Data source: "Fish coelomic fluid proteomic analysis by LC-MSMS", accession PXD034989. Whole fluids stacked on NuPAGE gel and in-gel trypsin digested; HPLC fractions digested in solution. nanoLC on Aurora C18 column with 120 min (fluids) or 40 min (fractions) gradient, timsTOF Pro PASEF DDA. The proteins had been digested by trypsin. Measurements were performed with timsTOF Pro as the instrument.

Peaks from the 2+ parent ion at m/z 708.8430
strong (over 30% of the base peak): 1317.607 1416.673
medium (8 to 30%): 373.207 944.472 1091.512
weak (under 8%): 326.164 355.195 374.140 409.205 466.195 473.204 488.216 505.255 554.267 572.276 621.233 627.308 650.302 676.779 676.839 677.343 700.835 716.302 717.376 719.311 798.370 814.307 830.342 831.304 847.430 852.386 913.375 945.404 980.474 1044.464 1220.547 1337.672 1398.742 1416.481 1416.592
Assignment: VPEM[+15.9949]PEMTLPEK
Estimated probability: 99%
PTMs: oxidation on M4
Precursor mass error: +2.7 ppm
Matched intensity: 81%
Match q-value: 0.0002
Observed mass: 1415.671 Da
Peak assignments: {"y3": 373.21, "y7": 847.43, "y8": 944.47, "y9": 1091.51, "y10": 1220.55, "y11": 1317.61, "b4": 473.20, "b7": 830.34, "b9": 1044.46, "y3-H2O": 355.20, "y11-H2O^2+": 650.30, "b4-CH4SO": 409.21, "b8-H2O": 913.38, "b9-CH4SO": 980.47, "parent-CH4SO^2+": 676.84, "parent": 1416.67, "internal-PEM[+15.9949]": 374.14, "internal-PEMTL": 572.28, "parent-CH4SO^2+ M+1": 677.34}